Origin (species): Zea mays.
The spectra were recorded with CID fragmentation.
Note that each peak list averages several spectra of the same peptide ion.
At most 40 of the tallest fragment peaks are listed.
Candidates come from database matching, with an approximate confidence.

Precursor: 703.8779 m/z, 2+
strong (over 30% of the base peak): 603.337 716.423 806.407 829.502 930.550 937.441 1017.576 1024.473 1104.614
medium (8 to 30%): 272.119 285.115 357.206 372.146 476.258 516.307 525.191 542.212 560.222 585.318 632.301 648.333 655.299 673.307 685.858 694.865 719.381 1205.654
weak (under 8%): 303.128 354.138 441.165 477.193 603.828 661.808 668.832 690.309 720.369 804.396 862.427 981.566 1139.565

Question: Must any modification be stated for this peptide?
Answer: No.

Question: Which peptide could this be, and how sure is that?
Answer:
* NSTSSTILSEIVR - secure, 99%

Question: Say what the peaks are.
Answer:
- 716.423: y6
- 603.337: y5
- 1104.614: y10
- 1017.576: y9
- 930.550: y8
- 829.502: y7
- 585.318: y5-H2O
- 516.307: y4
- 1205.654: y11
- 285.115: b3-H2O
- 372.146: b4-H2O
- 560.222: b6-H2O
- 673.307: b7-H2O
- 694.865: p-H2O++
- 804.396: b8
- 303.128: b3
- 477.193: b5